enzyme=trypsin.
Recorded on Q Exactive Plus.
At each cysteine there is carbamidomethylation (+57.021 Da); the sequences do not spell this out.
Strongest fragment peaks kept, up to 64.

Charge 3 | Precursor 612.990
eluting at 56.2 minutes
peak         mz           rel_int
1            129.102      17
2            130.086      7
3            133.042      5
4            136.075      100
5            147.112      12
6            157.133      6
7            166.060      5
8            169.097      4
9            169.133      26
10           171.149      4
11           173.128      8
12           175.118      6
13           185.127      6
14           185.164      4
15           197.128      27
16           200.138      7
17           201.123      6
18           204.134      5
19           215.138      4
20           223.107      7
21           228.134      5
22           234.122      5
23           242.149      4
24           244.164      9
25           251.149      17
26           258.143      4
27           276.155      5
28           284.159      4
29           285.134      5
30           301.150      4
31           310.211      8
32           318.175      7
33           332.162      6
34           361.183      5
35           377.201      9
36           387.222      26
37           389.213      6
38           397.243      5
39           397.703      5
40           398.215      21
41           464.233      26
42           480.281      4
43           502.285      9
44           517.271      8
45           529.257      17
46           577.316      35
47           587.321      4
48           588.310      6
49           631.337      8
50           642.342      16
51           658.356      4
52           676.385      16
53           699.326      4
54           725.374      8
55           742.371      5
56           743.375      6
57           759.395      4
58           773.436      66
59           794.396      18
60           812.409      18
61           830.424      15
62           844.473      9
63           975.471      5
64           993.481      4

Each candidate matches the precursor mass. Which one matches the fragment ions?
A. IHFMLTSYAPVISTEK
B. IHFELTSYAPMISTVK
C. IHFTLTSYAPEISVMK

IHFMLTSYAPVISTEK (A).

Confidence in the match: 0.99
Peak labels:
ion	m/z
y1	147.112
y2	276.155
y3	377.201
y4	464.233
y5	577.316
y6	676.385
y7	773.436
y7++	387.222
y8	844.473
b2	251.149
b3	398.215
b4	529.257
b5	642.342
b7	830.424
b8	993.481
y1-H2O	129.102
y1-NH3	130.086
y2-H2O	258.143
b6-H2O	725.374
b7-H2O	812.409
b8-H2O	975.471
internal AP	169.097
internal PV-CO	169.133
internal IS-CO	173.128
internal PV	197.128
internal IS	201.123
internal LT	215.138
internal HF	285.134
internal PVI	310.211
internal PVIS	397.243
immonium Y	136.075
Probably mixed in: LAM[+15.9949]LAAAGCMAQELANGK, charge 3, m/z 612.63; its peaks: b2 185.127, y2 204.134, y3 318.175, b3 332.162, y4 389.213, b6 587.321, y6 631.337, b7 658.356, y7 759.395